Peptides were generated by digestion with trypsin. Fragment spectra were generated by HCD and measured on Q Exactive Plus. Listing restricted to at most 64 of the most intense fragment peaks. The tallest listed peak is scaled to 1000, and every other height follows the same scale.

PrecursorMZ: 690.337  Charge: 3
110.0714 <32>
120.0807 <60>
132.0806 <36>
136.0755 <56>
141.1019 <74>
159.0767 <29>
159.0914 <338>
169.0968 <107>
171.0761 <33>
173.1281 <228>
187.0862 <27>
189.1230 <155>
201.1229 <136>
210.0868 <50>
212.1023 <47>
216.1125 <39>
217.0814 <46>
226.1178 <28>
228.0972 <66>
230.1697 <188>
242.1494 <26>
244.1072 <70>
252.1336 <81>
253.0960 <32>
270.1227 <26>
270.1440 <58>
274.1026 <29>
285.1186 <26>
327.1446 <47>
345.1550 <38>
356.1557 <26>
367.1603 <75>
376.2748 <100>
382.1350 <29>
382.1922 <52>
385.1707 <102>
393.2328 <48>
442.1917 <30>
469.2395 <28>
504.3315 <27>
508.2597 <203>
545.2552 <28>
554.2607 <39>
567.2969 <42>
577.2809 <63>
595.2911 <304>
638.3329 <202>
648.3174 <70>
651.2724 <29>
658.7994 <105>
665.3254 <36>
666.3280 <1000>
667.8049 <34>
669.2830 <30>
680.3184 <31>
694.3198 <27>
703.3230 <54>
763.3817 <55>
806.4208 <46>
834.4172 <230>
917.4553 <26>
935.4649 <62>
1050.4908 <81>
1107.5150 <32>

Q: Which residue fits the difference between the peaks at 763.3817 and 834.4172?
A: Observed 71.0355, residue mass 71.0371, matched to alanine (A).

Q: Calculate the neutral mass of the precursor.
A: The value is 2067.989 Da, the product of (m/z − 1.00728) and 3.

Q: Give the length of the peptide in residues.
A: 19 residues.

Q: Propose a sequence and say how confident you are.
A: (tmt)-YDSAPATDGSGTALGWTVA
Conf.: 99%

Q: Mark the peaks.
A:
189.1230 → y2
393.2328 → b1
508.2597 → b2
595.2911 → b3
666.3280 → b4
763.3817 → b5
834.4172 → b6
935.4649 → b7
1050.4908 → b8
1107.5150 → b9
577.2809 → b3-H2O
648.3174 → b4-H2O
917.4553 → b7-H2O
567.2969 → a3
638.3329 → a4
806.4208 → a6
141.1019 → internal AP-CO
159.0767 → internal SA
169.0968 → internal AP
173.1281 → internal TV-CO
201.1229 → internal TV
216.1125 → internal GW-CO
217.0814 → internal TD
242.1494 → internal ALG
244.1072 → internal GW
252.1336 → internal PAT-H2O
270.1440 → internal PAT
274.1026 → internal DSA
327.1446 → internal GWT-H2O
345.1550 → internal GWT
385.1707 → internal PATD
442.1917 → internal PATDG
136.0755 → Imm-Y
159.0914 → Imm-W
230.1697 → intact tag